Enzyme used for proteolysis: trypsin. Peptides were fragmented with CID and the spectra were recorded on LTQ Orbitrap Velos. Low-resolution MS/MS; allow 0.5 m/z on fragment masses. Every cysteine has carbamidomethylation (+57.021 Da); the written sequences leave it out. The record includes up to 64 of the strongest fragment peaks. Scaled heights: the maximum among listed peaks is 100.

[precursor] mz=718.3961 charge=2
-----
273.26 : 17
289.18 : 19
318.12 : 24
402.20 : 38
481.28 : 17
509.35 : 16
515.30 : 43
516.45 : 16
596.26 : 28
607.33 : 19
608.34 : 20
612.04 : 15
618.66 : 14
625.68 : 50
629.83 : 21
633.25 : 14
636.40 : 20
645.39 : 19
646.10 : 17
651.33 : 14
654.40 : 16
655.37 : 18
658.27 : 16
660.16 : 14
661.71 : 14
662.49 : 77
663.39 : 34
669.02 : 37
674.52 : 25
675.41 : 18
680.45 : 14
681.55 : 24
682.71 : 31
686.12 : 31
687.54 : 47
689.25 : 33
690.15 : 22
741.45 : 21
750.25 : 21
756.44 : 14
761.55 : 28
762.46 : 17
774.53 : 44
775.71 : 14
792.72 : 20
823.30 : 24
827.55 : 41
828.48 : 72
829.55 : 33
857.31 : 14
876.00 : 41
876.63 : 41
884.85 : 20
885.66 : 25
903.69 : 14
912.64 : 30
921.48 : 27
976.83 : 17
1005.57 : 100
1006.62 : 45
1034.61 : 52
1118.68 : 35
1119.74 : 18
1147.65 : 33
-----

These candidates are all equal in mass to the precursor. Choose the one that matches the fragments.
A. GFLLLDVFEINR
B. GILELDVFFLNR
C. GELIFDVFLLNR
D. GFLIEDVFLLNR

D, i.e. GFLIEDVFLLNR. The counts of b and y ions that match are 8 for A, 6 for B, 13 for C and 15 for D.

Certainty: good
Peak assignments:
  289.18 y2
  402.20 y3
  515.30 y4
  662.49 y5
  761.55 y6
  876.63 y7
  1005.57 y8
  1118.68 y9
  318.12 b3
  774.53 b7
  921.48 b8
  1034.61 b9
  1147.65 b10
  645.39 y5-NH3
  756.44 b7-H2O
  516.45 y4 isotope
  663.39 y5 isotope
  762.46 y6 isotope
  775.71 b7 isotope
  1006.62 y8 isotope
  1119.74 y9 isotope